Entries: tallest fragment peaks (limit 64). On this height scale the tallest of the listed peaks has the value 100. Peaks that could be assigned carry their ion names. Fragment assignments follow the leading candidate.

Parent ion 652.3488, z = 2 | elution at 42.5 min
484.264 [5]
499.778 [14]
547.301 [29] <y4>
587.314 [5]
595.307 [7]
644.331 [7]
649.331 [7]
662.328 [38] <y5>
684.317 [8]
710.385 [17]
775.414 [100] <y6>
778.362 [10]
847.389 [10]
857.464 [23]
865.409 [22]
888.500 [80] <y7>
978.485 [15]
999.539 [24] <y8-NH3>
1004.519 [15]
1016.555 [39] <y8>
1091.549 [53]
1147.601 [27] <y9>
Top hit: GVMQILN(deam)C(cam)VIR
Reliability: 99%
Modifications: deamidation on N7 and carbamidomethylation on C8; Elemental formula: C55H98N16O16S2; Calculated monoisotopic mass: 1302.6788 Da; Mass error: +3.2 ppm; Bond coverage: 6 of 10; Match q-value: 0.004; Order taken from the database: G1-V2, C8-R11

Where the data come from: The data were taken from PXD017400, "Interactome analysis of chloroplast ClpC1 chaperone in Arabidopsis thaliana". Species: Arabidopsis thaliana. Conditions of this sample: material: rosette leaf, StrepTactin affinity eluate. Proteins were digested with trypsin. Spectrometer: Q Exactive.